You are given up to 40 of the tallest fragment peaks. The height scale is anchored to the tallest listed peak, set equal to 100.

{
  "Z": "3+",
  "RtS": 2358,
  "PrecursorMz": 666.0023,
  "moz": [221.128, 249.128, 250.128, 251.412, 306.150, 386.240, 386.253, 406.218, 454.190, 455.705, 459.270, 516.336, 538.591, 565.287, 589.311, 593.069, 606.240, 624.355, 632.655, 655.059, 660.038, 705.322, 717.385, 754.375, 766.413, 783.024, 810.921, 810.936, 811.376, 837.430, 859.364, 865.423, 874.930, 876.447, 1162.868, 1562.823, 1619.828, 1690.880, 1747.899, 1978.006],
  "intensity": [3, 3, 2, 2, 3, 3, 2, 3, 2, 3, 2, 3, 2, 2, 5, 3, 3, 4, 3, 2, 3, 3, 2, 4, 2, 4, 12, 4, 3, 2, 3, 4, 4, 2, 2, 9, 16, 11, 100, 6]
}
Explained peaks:
y10++ 624.355
y12++ +AD 717.385
y13 +E 1562.823
y14 +G 1619.828
y15 +A 1690.880
y16 +G 1747.899
b2 +TF 249.128
b3 +G 306.150
y3-H2O 386.240
y15-NH3++ 837.430
a2 221.128
Proposed peptide: TFGAGEADC(cam)GLRPLFEKK
Est. probability: 90%
Not ruled out: none in contention
PTMs: carbamidomethylation on C9 | Formula: C88H138N24O27S | Calculated mass: 1994.9884 Da | Precursor error: -1.7 ppm | Cleavages seen: 6 of 17 | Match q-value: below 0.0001 | Protein: Prothrombin (F2, P00735) | Location: 331-348 | Precursor neutral mass: 1994.985 Da

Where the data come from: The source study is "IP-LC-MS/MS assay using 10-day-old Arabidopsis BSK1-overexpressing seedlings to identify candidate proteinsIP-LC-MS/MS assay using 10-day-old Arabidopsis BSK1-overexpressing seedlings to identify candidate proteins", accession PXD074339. Source species: Arabidopsis thaliana. Recorded for this sample: material: seedlings; time: 10 days; extract: anti-GFP immunoprecipitation. Digest: trypsin. Tandem mass spectra were obtained on timsTOF Pro by means of CID fragmentation.